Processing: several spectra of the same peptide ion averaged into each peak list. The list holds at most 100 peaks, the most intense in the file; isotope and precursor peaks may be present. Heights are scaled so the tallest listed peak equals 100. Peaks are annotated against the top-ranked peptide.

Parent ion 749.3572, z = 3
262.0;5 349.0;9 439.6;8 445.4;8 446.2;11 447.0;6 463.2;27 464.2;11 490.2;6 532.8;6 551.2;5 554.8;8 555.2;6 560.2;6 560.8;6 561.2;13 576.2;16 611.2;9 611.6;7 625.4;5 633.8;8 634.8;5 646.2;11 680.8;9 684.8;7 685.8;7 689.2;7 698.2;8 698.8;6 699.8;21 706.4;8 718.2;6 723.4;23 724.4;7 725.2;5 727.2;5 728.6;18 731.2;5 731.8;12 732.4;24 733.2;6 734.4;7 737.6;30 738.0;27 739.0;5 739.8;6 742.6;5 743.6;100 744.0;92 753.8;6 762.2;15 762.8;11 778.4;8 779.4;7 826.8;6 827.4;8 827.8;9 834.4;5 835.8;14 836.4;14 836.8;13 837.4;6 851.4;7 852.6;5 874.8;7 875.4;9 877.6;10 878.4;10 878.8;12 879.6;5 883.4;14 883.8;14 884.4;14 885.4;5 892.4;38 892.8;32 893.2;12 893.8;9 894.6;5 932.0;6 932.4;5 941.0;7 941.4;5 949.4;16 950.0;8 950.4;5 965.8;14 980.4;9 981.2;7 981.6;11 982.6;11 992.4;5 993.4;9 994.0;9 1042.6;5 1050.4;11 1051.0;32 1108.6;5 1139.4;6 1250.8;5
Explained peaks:
y2 +DK 262.0
y3 +S 349.0
y4 +N 463.2
y5 +I 576.2
y6 +F 723.4
y7 +Q 851.4
y8 +E 980.4
y12^2 684.8
y13^2 +V 734.4
b5 551.2
b10 1108.6
b10^2 554.8
b12^2 +GT 633.8
b14^2 +EQ 762.8
b15^2 +F 835.8
b16^2 +I 892.4
b17^2 +N 949.4
b18^2 +S 993.4
b19^2 +D 1050.4
y4-17 446.2
b16-18^2 883.4
precursor-18^3 743.6
y4 iso1 464.2
y6 iso1 724.4
Peptide: LGEHNIDVTEGTEQFINSDK (prob. 99%)
PTMs: none; Elemental formula: C95H148N26O37; Calculated mass: 2245.0499 Da

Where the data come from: The sample originates from Danio rerio. How were the ions fragmented? By CID. Low-resolution MS/MS; allow 0.5 m/z on fragment masses.